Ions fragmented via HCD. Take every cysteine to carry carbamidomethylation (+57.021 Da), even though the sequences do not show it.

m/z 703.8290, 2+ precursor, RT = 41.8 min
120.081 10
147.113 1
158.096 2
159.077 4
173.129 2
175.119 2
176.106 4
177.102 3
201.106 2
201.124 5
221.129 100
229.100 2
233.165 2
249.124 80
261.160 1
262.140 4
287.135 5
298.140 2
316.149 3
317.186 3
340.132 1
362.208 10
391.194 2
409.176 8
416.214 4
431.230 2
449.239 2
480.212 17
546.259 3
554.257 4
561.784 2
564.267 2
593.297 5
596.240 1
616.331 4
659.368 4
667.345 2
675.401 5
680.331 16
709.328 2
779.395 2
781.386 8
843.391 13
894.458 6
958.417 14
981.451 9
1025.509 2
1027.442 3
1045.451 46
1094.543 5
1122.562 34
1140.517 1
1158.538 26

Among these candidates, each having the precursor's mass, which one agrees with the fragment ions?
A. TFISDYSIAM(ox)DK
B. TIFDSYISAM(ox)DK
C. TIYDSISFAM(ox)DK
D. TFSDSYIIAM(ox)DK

The peptide is TFISDYSIAM(ox)DK (A). How many b and y ions does each candidate match? 14 for A, 9 for B, 4 for C and 7 for D.

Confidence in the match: 0.99
Fragment annotation:
a2 221.129
b2 249.124
y9 1045.451
y10 1158.538
y4 480.212
y6 680.331
y8 958.417
y7 843.391
immonium F 120.081
b3 362.208
y9-CH4SO 981.451
y3 409.176
y5 593.297
y10-CH4SO 1094.543
int(IS) 201.124
y2 262.140
y6-CH4SO 616.331
y4-CH4SO 416.214
int(ISD) 316.149
y9-H2O 1027.442
b5-H2O 546.259
b4-H2O 431.230
y7-CH4SO 779.395
b4 449.239
int(FI-CO) 233.165
b5 564.267
int(IS-CO) 173.129
int(ISD-H2O) 298.140
y1 147.113
int(FI) 261.160
y10-H2O 1140.517